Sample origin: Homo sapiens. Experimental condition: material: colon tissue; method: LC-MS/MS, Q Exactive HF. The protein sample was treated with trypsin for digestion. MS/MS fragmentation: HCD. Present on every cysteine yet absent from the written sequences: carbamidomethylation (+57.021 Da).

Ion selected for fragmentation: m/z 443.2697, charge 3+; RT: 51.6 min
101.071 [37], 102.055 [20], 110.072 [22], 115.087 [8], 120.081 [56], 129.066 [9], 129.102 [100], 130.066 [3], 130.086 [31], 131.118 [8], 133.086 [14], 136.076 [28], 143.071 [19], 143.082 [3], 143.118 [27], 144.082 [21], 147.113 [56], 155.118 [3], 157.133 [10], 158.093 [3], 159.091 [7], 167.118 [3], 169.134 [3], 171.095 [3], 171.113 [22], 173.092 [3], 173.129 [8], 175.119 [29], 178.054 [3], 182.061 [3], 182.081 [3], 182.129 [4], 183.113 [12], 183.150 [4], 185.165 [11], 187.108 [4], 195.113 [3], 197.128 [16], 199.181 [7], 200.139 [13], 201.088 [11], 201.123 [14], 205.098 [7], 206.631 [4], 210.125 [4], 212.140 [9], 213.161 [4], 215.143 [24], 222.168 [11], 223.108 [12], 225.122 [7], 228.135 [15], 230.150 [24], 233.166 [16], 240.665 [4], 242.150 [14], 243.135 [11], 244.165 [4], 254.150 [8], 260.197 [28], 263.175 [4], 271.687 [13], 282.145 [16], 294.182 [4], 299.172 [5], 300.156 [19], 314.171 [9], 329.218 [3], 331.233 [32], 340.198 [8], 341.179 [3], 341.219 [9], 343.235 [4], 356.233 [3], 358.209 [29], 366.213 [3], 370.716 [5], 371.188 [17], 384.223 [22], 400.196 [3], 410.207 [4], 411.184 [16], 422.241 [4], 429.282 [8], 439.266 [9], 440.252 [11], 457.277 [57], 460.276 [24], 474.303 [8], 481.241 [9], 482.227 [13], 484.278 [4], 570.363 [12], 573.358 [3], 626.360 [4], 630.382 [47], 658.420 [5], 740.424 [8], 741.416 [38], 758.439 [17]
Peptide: TKQVIQGLEALK - very high, 99%
PTMs: none
Formula: C59H106N16O18
Precursor mass error: +0.1 ppm
Explained intensity: 49%
Protein match: Kinesin light chain 1 (KLC1, Q07866)
Location: 28-39
Species: Homo sapiens
Measured neutral mass: 1326.787 Da
Order not shown by the fragments: T1-K2
Annotated peaks: 147.113 (y1), 260.197 (y2), 331.233 (y3), 460.276 (y4), 573.358 (y5), 630.382 (y6), 758.439 (y7), 230.150 (b2), 358.209 (b3), 457.277 (b4), 570.363 (b5), 129.102 (y1-H2O), 130.086 (y1-NH3), 740.424 (y7-H2O), 741.416 (y7-NH3), 370.716 (y7-H2O^2), 212.140 (b2-H2O), 340.198 (b3-H2O), 341.179 (b3-NH3), 171.095 (b3-NH3^2), 439.266 (b4-H2O), 440.252 (b4-NH3), 429.282 (a4), 282.145 (internal-GLE-H2O), 299.172 (internal-IQG), 300.156 (internal-GLE), 314.171 (internal-LEA), 341.219 (internal-QVI), 101.071 (Q immonium), 102.055 (E immonium)